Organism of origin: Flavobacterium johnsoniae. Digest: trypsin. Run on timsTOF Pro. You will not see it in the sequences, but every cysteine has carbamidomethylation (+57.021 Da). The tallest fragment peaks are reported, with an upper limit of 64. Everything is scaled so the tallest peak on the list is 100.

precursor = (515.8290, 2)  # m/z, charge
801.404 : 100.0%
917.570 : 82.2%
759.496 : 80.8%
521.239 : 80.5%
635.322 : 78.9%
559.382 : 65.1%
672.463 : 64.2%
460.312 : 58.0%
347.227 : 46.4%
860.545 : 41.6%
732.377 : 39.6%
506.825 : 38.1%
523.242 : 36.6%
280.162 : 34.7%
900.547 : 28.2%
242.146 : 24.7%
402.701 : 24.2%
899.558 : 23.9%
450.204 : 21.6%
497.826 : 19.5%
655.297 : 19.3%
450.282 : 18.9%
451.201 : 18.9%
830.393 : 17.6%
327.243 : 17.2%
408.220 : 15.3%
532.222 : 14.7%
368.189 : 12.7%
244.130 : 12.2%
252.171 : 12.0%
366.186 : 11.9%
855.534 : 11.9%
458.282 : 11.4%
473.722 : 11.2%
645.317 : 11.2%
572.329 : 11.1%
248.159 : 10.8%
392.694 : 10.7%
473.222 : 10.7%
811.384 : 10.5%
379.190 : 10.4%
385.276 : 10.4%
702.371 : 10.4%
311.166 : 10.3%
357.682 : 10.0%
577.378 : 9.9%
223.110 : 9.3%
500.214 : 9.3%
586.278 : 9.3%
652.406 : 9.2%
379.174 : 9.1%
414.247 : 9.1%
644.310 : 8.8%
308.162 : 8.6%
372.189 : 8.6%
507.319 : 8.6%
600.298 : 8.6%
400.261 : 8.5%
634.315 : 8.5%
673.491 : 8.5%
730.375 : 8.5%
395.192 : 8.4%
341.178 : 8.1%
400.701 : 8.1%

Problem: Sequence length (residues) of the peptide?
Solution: The peptide is 10 residues long.

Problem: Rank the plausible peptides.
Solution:
  LGTSIVIVTK - 99%

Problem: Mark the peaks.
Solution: 248.159 = y2, 341.178 = b4-H2O, 347.227 = y3, 450.282 = y9-H2O^2+, 460.312 = y4, 506.825 = p-H2O^2+, 507.319 = p-NH3^2+, 559.382 = y5, 672.463 = y6, 759.496 = y7, 860.545 = y8, 899.558 = y9-H2O, 900.547 = y9-NH3, 917.570 = y9

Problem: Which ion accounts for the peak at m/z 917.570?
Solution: The ion y9 gives the peak at m/z 917.570; it corresponds to the last 9 residues (GTSIVIVTK), charge 1+.

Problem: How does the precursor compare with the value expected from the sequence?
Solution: The calculated value is m/z 515.8290, and the resulting error is 0.0 ppm.

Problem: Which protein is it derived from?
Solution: RNA helicase (SAMN05444388_105149, A0A1M7BQJ1), residues 339 to 348; number of other genes with the same peptide: 1.

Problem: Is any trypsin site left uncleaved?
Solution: Zero.